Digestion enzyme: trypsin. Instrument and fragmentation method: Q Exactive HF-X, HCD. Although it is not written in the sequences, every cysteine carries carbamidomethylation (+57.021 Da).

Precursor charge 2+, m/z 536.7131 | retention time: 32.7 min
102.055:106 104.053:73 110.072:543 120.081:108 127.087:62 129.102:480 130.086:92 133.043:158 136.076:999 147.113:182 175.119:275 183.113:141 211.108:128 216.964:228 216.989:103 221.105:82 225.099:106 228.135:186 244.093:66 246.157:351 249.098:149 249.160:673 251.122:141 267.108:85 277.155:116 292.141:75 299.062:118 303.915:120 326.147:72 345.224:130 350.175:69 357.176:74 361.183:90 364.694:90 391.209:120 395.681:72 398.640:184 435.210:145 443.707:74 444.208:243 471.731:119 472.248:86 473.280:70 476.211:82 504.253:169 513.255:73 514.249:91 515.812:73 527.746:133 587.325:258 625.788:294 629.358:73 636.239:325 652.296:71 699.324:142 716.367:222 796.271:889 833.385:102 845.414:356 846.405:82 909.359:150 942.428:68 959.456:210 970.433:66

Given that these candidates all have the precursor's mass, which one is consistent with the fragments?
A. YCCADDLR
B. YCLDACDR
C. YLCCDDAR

Choice C, YLCCDDAR. The counts of b and y ions that match are 2 for A, 3 for B and 9 for C.

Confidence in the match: confident, 99%
Matched peaks:
Imm-C(cam)	133.04
Imm-Y	136.08
y1	175.12
y2	246.16
a2	249.16
b2	277.16
y3	361.18
y6^2	398.64
y4	476.21
y5	636.24
y6	796.27
y7	909.36
Apparently also in the isolation window: LNEENQGLR [z=2] - b2 228.14, y3 345.22, b3 357.18, y4 473.28, y5 587.33, y6 716.37, y7 845.41, y8 959.46